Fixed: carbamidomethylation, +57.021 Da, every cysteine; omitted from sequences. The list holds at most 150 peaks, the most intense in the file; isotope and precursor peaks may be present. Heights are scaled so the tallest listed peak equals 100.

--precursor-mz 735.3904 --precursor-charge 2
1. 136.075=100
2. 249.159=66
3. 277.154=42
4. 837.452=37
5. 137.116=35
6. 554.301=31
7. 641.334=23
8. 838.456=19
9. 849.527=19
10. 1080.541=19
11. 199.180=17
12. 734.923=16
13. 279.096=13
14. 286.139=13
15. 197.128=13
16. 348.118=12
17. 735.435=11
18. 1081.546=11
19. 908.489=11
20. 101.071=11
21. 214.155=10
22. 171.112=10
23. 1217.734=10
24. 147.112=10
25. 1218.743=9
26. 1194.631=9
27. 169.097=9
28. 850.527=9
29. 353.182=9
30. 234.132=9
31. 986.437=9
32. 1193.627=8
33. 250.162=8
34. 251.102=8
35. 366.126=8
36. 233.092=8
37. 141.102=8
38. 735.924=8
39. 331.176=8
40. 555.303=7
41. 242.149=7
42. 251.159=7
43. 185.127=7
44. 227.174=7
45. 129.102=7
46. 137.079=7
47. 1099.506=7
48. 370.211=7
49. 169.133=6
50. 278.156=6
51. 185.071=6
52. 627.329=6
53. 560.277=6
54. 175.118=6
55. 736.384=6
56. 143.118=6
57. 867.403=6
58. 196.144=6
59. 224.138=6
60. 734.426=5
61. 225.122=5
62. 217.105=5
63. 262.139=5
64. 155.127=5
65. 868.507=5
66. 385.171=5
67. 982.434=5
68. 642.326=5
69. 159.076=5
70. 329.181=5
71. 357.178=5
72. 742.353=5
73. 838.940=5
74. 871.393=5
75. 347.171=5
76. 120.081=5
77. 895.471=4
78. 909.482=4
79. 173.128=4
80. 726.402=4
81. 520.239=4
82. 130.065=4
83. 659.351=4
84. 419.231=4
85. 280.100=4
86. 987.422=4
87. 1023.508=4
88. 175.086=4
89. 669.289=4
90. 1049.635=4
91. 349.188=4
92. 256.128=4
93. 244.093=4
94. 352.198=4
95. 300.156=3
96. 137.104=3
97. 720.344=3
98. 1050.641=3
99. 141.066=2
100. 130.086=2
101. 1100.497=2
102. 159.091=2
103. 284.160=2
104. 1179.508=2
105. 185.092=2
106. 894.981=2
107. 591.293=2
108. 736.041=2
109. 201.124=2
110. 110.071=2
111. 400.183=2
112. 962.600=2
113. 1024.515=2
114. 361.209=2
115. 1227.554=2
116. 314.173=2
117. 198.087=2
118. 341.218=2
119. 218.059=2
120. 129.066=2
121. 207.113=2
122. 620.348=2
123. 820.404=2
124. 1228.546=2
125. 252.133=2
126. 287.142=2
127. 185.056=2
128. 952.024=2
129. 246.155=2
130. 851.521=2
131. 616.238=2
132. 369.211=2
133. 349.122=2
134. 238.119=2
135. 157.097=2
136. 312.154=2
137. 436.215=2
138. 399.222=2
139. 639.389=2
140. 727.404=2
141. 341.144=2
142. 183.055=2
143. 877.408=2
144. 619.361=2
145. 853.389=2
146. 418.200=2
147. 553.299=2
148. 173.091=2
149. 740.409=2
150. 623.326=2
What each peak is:
y1 +K[+8.0142] 155.127
y3 +SQ 370.211
y5 +PS 554.301
y6 +S 641.334
y7 +V 740.409
y8 +P 837.452
y8^2+ 419.231
y9 +A 908.489
y10 +D 1023.508
y11 +G 1080.541
y12 +L 1193.627
b2 +YL 277.154
y1-18 137.116
y6-18 623.326
a2 249.159
internal-AP-28 141.102
internal-LG-28 143.118
internal-SP-28 157.097
internal-AP 169.097
internal-PV-28 169.133
internal-LG 171.112
internal-SP 185.092
internal-PV 197.128
internal-LL-28 199.180
internal-LL 227.174
internal-GDA 244.093
internal-PVS 284.160
internal-LGD 286.139
internal-GDAP 341.144
internal-LGDA 357.178
internal-LLGD 399.222
internal-PSSQ 400.183
immonium Q 101.071
immonium Y 136.075
immonium Y iso1 137.079
a2 iso1 250.162
b2 iso1 278.156
internal-LGD iso1 287.142
y5 iso1 555.303
y8 iso1 838.456
y10 iso1 1024.515
y11 iso1 1081.546
y12 iso1 1194.631
Likeliest peptide: YLLGDAPVSPSSQK[+8.0142]
Est. probability: 0.99
Chemical formula: C59[13C]6H104N14[15N]2O22 | Calculated monoisotopic mass: 1468.7653 Da | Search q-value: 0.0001 | From protein: Telomeric repeat-binding factor 2-interacting protein 1 (TERF2IP, Q9NYB0) | Location: 195-208 | Stretches of unproven order: Y1-L2, P10-S11, S12-Q13

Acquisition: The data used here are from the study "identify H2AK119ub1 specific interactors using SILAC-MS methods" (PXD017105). Sample source (organism): Homo sapiens. Conditions of this sample: strain: HEK293T; material: nuclear extract pull-down; extract: mononucleosome pull-down, in-gel digest; bait: H2AK119ub1 mononucleosome and unmodified H2A mononucleosome mixed. Proteins were subjected to digestion with trypsin. Instrument = Q Exactive; fragmentation = HCD.